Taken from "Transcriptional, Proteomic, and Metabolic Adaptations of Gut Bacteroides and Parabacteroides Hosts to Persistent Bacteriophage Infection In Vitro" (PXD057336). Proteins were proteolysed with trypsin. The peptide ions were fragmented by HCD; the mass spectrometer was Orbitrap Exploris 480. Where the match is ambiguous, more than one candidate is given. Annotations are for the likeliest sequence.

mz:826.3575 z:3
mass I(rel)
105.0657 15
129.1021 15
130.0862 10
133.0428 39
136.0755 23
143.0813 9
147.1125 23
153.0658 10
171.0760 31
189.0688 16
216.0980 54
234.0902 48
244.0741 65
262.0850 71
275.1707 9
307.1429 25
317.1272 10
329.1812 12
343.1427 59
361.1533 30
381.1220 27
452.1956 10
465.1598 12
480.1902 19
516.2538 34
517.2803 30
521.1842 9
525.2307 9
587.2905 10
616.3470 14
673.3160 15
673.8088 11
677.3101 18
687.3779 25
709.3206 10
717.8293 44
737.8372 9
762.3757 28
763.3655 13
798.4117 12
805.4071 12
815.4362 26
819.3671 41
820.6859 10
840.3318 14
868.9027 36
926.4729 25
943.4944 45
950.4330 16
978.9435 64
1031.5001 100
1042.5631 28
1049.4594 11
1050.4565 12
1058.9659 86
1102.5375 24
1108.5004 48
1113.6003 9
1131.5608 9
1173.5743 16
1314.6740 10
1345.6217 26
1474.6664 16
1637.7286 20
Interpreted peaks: y1-H2O = 129.1021, y1-NH3 = 130.0862, a1 = 133.0428, immonium Y = 136.0755, AA internal = 143.0813, y1 = 147.1125, a2 = 234.0902, b2-H2O = 244.0741, b2 = 262.0850, y2 = 307.1429, VC[Carbamidomethyl]G internal = 317.1272, b3-H2O = 343.1427, b3 = 361.1533, C[Carbamidomethyl]GY internal = 381.1220, YEGD internal = 465.1598, VC[Carbamidomethyl]GY internal = 480.1902, y8++ = 516.2538, y4 = 517.2803, b4 = 521.1842, y10++ = 587.2905, y12++ = 673.3160, y5 = 677.3101, y13++ = 737.8372, y6 = 805.4071, y14++ = 819.3671, parent-NH3+++ = 820.6859, b7 = 840.3318, y15++ = 868.9027, y16++ = 950.4330, y17++ = 978.9435, y8 = 1031.5001, y18++ = 1058.9659, y9 = 1102.5375, y19++ = 1108.5004, y10 = 1173.5743, y12 = 1345.6217, y13 = 1474.6664, y14 = 1637.7286
Hits: {"C[Carbamidomethyl]TVC[Carbamidomethyl]GYVYEGDAAPEKC[Carbamidomethyl]PLC[Carbamidomethyl]K": "99%"}
PTMs: carbamidomethylation on C1, carbamidomethylation on C4, carbamidomethylation on C17 and carbamidomethylation on C20
Molecular formula: C104H161N27O35S4
Calculated mass: 2476.0531 Da
Error: -1.0 ppm
Explained intensity: 69%
Bond coverage: 16 of 20
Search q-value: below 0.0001
Another precursor seems to contribute: SQLSDKDM[Oxidation]QLSNAVQQANNLQK, charge 3, m/z 826.07; its peaks: b2 = 216.0980, y2 = 275.1707, b3 = 329.1812, y6 = 687.3779, y7 = 815.4362, y8 = 943.4944, y9 = 1042.5631, b9 = 1049.4594, y10 = 1113.6003, y12 = 1314.6740